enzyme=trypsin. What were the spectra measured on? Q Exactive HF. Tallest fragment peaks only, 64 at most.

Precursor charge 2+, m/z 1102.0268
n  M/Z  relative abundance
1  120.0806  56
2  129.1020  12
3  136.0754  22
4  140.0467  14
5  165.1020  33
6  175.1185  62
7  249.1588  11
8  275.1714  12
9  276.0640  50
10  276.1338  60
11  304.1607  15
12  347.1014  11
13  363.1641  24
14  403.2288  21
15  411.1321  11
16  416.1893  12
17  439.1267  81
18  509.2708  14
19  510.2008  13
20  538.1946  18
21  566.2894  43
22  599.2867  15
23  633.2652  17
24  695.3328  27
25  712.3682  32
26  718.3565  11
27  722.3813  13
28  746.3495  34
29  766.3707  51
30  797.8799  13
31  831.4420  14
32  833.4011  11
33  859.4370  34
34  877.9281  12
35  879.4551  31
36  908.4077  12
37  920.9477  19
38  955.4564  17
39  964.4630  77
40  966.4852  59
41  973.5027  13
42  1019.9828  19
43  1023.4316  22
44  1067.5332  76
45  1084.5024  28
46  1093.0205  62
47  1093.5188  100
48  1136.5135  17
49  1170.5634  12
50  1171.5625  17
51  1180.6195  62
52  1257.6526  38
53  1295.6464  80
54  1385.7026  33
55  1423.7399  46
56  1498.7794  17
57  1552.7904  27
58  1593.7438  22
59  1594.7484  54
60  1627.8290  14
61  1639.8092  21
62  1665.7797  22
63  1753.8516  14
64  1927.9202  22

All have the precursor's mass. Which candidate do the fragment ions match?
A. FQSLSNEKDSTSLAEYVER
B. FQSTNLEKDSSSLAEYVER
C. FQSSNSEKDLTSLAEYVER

FQSSNSEKDLTSLAEYVER, candidate C.

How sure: 99%
Annotation:
mz,ion
175.12,y1
304.16,y2
403.23,y3
566.29,y4
695.33,y5
766.37,y6
879.46,y7
966.49,y8
1067.53,y9
1180.62,y10
1295.65,y11
1423.74,y12
712.37,y12++
1552.79,y13
1639.81,y14
1753.85,y15
920.95,y16++
1927.92,y17
964.46,y17++
276.13,b2
363.16,b3
908.41,b8
1023.43,b9
1136.51,b10
955.46,y17-H2O++
1019.98,y18-NH3++
633.27,b6-H2O
746.35,b14-NH3++
1093.02,p-H2O++
1093.52,p-NH3++
120.08,F immonium
136.08,Y immonium